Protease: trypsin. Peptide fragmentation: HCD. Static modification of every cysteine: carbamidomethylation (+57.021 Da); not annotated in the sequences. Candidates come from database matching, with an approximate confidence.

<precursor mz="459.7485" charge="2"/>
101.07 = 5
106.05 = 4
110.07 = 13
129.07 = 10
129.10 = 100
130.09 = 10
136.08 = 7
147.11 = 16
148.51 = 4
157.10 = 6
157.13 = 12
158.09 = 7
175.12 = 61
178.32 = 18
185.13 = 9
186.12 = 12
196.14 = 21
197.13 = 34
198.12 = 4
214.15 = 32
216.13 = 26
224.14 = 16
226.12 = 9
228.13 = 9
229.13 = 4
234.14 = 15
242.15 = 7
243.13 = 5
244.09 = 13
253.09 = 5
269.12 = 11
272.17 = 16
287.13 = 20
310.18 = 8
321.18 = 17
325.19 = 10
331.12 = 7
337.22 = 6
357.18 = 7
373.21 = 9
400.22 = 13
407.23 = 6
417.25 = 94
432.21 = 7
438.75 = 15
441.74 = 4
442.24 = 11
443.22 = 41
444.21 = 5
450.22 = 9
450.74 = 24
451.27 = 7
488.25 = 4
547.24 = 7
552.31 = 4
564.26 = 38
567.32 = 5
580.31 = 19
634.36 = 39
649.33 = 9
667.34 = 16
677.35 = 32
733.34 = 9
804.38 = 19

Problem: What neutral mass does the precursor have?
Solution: Applying (m/z − 1.00728) × 2 yields 917.482 Da.

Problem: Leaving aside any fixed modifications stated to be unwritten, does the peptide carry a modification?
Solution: The answer is no.

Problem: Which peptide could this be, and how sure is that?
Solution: QIINESKS
Match probability: 99%

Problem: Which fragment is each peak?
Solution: 101.07 a1, 106.05 y1, 214.15 a2, 216.13 y2-H2O, 224.14 b2-H2O, 234.14 y2, 242.15 b2, 321.18 y3, 331.12 internal NES, 337.22 b3-H2O, 357.18 internal INE, 407.23 b7²⁺, 432.21 y4-H2O, 444.21 internal INES, 450.22 y4, 450.74 precursor-H2O²⁺, 451.27 b4-H2O, 547.24 y5-NH3, 564.26 y5, 580.31 b5-H2O, 667.34 b6-H2O, 677.35 y6

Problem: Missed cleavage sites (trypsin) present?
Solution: Missed after K7; count 1.

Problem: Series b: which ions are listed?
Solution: b2 and b7.